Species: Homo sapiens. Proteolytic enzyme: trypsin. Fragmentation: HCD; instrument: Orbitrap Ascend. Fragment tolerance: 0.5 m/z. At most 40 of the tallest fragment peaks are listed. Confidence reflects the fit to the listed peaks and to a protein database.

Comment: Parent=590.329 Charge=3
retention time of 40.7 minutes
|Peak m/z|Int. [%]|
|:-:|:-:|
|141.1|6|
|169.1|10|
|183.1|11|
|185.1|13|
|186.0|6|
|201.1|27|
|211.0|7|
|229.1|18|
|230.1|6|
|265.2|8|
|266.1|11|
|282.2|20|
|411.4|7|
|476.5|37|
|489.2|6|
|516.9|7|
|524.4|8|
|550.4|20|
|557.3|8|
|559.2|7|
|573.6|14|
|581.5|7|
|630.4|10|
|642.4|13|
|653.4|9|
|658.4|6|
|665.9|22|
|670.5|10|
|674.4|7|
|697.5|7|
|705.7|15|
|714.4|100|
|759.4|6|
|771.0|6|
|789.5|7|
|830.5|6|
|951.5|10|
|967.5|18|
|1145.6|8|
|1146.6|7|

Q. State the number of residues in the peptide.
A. 15 amino acid residues.

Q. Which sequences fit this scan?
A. EVLPALENNK[+8.0142]EQIQK[+8.0142]
P(correct): 99%

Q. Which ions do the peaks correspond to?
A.
| m/z | ion |
|---|---|
| 524.4 | y4 |
| 653.4 | y5 |
| 789.5 | y6 |
| 573.6 | y9^2+ |
| 630.4 | y10^2+ |
| 665.9 | y11^2+ |
| 714.4 | y12^2+ |
| 476.5 | y12^3+ |
| 771.0 | y13^2+ |
| 229.1 | b2 |
| 559.2 | b10^2+ |
| 265.2 | y2-18 |
| 266.1 | y2-17 |
| 211.0 | b2-18 |
| 201.1 | a2 |